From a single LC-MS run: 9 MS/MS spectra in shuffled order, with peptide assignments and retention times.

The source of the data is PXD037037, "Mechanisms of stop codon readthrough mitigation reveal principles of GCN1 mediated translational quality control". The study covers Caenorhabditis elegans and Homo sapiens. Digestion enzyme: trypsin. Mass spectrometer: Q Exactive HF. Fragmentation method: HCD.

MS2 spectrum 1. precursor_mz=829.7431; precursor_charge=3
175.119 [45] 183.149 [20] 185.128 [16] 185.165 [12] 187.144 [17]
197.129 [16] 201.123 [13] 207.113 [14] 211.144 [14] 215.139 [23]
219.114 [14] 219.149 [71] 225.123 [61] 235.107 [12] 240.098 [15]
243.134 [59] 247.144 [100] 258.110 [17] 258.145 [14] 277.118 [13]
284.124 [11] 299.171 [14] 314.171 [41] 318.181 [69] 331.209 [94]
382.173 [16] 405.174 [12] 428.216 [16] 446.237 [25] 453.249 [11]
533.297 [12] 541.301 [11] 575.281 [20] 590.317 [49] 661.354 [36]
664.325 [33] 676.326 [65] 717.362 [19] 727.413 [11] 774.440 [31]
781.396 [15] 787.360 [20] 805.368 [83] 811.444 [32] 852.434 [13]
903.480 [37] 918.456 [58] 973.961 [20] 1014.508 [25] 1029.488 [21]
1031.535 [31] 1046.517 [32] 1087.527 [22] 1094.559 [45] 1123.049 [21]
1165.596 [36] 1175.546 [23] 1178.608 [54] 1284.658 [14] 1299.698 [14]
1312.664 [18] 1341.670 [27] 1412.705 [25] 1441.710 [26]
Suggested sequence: (ac)-SIANLNRPADAFEQLETEDGVR
Probability correct: 99%
Peaks accounted for: 175.119 y1, 331.209 y3, 446.237 y4, 575.281 y5, 676.326 y6, 805.368 y7, 918.456 y8, 1046.517 y9, 1175.546 y10, 973.961 y17++, 1087.527 y19++, 1123.049 y20++, 243.134 b2, 314.171 b3, 428.216 b4, 541.301 b5, 811.444 b7, 1094.559 b10, 1165.596 b11, 1312.664 b12, 1441.710 b13, 787.360 y7-H2O, 1029.488 y9-NH3, 225.123 b2-H2O, 215.139 a2, 185.128 IA internal, 219.114 AF internal, 240.098 EQ-H2O internal, 258.110 EQ internal, 277.118 FE internal, 284.124 PAD internal, 299.171 IAN internal, 405.174 FEQ internal
Elution time: 141.3 minutes

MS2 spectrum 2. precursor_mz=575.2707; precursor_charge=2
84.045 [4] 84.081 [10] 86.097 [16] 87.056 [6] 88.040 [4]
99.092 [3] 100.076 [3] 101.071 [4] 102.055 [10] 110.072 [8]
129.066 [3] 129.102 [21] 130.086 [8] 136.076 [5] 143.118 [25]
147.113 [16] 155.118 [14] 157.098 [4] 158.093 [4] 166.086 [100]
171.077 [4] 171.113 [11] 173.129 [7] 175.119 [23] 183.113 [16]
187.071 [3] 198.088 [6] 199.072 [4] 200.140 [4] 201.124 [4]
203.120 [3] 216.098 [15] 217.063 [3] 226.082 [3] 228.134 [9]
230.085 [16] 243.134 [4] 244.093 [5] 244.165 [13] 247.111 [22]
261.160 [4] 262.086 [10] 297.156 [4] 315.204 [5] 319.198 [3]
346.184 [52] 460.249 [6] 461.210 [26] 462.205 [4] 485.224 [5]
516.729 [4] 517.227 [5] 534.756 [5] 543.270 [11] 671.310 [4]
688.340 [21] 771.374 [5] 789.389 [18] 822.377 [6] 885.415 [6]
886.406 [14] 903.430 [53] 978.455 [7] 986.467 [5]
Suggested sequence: VM(ox)NTNIDGNR
Probability correct: 99%
Peaks accounted for: 175.119 y1, 346.184 y3, 461.210 y4, 688.340 y6, 789.389 y7, 903.430 y8, 247.111 b2, 462.205 b4, 158.093 y1-NH3, 771.374 y7-H2O, 885.415 y8-H2O, 886.406 y8-NH3, 986.467 y9-CH4SO, 516.729 y9-H2O++, 517.227 y9-NH3++, 183.113 b2-CH4SO, 297.156 b3-CH4SO, 543.270 prec-CH4SO++, 86.097 imm L/I, 87.056 imm N, 88.040 imm D
Elution time: 35.0 minutes

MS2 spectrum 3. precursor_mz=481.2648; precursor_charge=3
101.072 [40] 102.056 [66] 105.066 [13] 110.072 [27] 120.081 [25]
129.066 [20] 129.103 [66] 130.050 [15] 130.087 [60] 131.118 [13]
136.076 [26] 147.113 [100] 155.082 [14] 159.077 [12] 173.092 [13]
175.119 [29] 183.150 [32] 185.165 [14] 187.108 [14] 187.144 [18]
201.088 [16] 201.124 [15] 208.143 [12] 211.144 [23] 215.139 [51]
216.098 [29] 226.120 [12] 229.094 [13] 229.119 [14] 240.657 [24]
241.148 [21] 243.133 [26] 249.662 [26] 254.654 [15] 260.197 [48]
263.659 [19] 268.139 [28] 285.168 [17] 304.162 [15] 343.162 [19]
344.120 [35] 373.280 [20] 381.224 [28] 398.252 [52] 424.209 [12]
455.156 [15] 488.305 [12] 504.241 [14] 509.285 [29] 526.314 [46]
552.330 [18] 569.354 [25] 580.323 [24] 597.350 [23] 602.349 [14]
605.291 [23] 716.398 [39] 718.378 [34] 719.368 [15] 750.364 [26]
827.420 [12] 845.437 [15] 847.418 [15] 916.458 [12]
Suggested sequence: QRLQAENNDLLK
Probability correct: 99%
Peaks accounted for: 147.113 y1, 260.197 y2, 373.280 y3, 187.144 y3++, 488.305 y4, 602.349 y5, 716.398 y6, 845.437 y7, 285.168 b2, 398.252 b3, 526.314 b4, 263.659 b4++, 597.350 b5, 129.103 y1-H2O, 130.087 y1-NH3, 827.420 y7-H2O, 268.139 b2-NH3, 381.224 b3-NH3, 509.285 b4-NH3, 254.654 b4-H2O++, 580.323 b5-NH3, 101.072 a1, 569.354 a5, 173.092 AE-CO internal, 201.088 AE internal, 201.124 DL-CO internal, 229.094 NN internal, 229.119 DL internal, 343.162 NDL internal, 344.120 NND internal, 102.056 imm E
Elution time: 50.4 minutes

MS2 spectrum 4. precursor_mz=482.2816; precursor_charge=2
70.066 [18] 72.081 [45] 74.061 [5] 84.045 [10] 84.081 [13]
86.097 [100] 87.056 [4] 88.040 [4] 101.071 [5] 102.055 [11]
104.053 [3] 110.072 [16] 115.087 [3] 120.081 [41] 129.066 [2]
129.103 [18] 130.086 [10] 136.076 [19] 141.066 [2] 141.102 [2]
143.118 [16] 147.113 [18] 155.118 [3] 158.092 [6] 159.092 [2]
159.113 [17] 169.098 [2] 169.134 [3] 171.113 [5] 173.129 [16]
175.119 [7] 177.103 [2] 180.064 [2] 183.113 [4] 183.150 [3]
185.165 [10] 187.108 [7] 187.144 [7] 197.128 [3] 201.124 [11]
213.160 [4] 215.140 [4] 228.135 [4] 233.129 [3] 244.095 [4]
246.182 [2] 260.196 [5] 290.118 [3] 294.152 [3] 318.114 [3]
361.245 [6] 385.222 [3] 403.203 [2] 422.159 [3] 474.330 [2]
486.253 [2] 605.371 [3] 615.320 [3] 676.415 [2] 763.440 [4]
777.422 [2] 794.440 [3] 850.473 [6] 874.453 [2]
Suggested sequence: LSSAMLTLK
Probability correct: 99%
Peaks accounted for: 147.113 y1, 260.196 y2, 361.245 y3, 474.330 y4, 605.371 y5, 676.415 y6, 763.440 y7, 850.473 y8, 201.124 b2, 129.103 y1-H2O, 130.086 y1-NH3, 183.113 b2-H2O, 173.129 a2, 290.118 SAM internal, 403.203 SAML internal, 74.061 imm T, 84.081 imm K-NH3, 86.097 imm L/I, 104.053 imm M
Elution time: 90.7 minutes

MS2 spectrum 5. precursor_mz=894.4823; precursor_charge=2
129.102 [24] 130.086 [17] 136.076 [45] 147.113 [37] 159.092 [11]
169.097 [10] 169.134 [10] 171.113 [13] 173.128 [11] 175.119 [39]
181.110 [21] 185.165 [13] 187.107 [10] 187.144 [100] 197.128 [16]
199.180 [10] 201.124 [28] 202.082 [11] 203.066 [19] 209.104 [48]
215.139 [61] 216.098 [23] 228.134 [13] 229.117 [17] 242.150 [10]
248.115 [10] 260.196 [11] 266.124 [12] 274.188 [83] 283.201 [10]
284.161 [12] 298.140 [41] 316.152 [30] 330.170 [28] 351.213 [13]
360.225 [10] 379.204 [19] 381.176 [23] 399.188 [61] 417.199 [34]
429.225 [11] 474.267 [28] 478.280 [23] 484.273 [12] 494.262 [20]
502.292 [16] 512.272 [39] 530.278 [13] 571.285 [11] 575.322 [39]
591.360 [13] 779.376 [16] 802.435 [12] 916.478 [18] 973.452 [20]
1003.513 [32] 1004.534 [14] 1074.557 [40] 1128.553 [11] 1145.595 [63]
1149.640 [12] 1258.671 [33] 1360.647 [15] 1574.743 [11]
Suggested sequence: TIDSLIAASNNLTNNVK
Probability correct: 99%
Peaks accounted for: 147.113 y1, 360.225 y3, 474.267 y4, 575.322 y5, 802.435 y7, 916.478 y8, 1003.513 y9, 1074.557 y10, 1145.595 y11, 1258.671 y12, 215.139 b2, 330.170 b3, 417.199 b4, 530.278 b5, 129.102 y1-H2O, 130.086 y1-NH3, 1128.553 y11-NH3, 197.128 b2-H2O, 399.188 b4-H2O, 512.272 b5-H2O, 187.144 a2, 502.292 a5, 173.128 SL-CO internal, 201.124 SL internal, 202.082 SN internal, 203.066 DS internal, 216.098 TN internal, 228.134 NL internal, 229.117 ID internal, 298.140 IDS-H2O internal, 316.152 IDS internal
Elution time: 127.3 minutes

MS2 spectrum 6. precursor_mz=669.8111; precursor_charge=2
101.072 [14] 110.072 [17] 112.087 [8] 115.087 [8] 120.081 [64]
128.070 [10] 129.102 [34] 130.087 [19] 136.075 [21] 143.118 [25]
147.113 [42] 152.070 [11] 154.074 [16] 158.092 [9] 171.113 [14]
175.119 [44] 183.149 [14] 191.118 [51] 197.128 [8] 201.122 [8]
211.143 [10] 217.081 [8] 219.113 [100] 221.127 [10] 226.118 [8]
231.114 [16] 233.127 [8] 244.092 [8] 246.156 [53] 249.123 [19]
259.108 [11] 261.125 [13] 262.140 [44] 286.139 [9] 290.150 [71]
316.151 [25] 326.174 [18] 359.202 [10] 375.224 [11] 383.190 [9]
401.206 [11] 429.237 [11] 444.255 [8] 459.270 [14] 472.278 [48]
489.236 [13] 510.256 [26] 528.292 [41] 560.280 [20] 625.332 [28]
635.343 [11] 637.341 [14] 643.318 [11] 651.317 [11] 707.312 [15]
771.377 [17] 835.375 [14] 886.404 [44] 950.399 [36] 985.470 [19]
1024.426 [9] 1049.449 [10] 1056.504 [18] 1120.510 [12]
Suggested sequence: FAAVDQM(ox)AQDAR
Probability correct: 99%
Peaks accounted for: 175.119 y1, 246.156 y2, 489.236 y4, 560.280 y5, 707.312 y6, 835.375 y7, 950.399 y8, 1120.510 y10, 219.113 b2, 290.150 b3, 158.092 y1-NH3, 643.318 y6-CH4SO, 771.377 y7-CH4SO, 886.404 y8-CH4SO, 985.470 y9-CH4SO, 1056.504 y10-CH4SO, 191.118 a2, 286.139 AVD internal, 101.072 imm Q, 112.087 imm R-NH3, 120.081 imm F
Elution time: 45.0 minutes

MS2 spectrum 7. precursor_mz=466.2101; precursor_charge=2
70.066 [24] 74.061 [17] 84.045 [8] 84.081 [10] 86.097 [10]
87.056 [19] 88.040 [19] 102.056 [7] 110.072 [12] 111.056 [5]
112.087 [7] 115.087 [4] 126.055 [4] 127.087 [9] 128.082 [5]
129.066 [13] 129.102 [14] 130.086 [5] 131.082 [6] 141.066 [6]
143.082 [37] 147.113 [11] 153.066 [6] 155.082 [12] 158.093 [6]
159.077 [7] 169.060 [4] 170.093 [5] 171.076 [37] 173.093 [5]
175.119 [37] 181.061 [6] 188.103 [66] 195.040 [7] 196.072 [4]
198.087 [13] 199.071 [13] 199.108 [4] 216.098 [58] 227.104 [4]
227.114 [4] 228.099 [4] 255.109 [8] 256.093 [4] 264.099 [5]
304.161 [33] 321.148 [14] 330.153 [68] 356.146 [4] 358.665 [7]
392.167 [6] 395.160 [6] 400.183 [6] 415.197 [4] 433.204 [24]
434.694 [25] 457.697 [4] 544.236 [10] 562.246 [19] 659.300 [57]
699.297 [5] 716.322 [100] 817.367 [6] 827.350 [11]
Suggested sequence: NTGPEEER
Probability correct: 99%
Peaks accounted for: 175.119 y1, 304.161 y2, 433.204 y3, 562.246 y4, 659.300 y5, 330.153 y5++, 716.322 y6, 358.665 y6++, 817.367 y7, 216.098 b2, 158.093 y1-NH3, 415.197 y3-H2O, 544.236 y4-H2O, 321.148 y5-H2O++, 699.297 y6-NH3, 400.183 y7-H2O++, 198.087 b2-H2O, 199.071 b2-NH3, 255.109 b3-H2O, 256.093 b3-NH3, 87.056 a1, 188.103 a2, 457.697 prec-NH3++, 127.087 GP-CO internal, 131.082 TG-CO internal, 141.066 TG-H2O internal, 155.082 GP internal, 159.077 TG internal, 199.108 PE-CO internal, 227.104 PE internal, 356.146 PEE internal, 70.066 imm P, 74.061 imm T, 84.045 imm E-H2O, 102.056 imm E, 112.087 imm R-NH3
Elution time: 10.2 minutes

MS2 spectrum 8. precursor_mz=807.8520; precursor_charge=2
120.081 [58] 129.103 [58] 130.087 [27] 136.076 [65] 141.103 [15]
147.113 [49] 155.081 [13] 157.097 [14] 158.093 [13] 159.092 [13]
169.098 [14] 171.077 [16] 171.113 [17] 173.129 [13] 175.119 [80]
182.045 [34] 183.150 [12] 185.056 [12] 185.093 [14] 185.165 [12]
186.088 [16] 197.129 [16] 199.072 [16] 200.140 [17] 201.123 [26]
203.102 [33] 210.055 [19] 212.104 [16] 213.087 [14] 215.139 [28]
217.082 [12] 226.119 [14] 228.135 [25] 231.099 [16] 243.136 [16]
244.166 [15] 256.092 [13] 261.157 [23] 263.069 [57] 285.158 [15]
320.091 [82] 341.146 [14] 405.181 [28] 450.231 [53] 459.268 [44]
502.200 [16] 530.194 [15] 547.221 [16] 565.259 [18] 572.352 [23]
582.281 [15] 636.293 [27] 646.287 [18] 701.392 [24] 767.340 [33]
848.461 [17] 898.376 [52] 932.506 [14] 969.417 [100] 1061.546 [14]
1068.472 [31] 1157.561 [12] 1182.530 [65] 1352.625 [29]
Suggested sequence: DM(ox)GLNVAMMADSTSR
Probability correct: 99%
Peaks accounted for: 175.119 y1, 450.231 y4, 565.259 y5, 636.293 y6, 767.340 y7, 898.376 y8, 969.417 y9, 1068.472 y10, 1182.530 y11, 1352.625 y13, 263.069 b2, 320.091 b3, 547.221 b5, 646.287 b6, 158.093 y1-NH3, 199.072 b2-CH4SO, 256.092 b3-CH4SO, 530.194 b5-NH3, 171.113 GL internal, 200.140 LN-CO internal, 228.135 LN internal, 285.158 GLN internal
Elution time: 102.8 minutes

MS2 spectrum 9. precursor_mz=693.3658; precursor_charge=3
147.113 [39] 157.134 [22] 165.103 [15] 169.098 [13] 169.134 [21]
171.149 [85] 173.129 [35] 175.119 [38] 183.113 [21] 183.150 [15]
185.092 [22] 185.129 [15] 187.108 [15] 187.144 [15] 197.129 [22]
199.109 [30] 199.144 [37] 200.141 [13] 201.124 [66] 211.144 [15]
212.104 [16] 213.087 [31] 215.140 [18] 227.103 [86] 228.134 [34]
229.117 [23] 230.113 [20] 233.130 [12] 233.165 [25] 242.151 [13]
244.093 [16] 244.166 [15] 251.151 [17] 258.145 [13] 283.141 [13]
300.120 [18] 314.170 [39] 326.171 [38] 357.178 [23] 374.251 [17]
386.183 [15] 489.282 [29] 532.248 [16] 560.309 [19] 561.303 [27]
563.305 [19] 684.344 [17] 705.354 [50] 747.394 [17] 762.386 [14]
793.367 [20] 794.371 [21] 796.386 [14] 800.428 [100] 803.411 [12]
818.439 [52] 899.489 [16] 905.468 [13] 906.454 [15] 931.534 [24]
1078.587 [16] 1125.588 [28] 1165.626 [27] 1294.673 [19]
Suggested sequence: VVDLQTQESFLITDDRAK
Probability correct: 99%
Peaks accounted for: 147.113 y1, 374.251 y3, 489.282 y4, 705.354 y6, 818.439 y7, 931.534 y8, 1078.587 y9, 1165.626 y10, 1294.673 y11, 762.386 y13++, 199.144 b2, 314.170 b3, 200.141 y2-H2O, 201.124 y2-NH3, 800.428 y7-H2O, 171.149 a2, 357.178 DLQ internal
Elution time: 113.6 minutes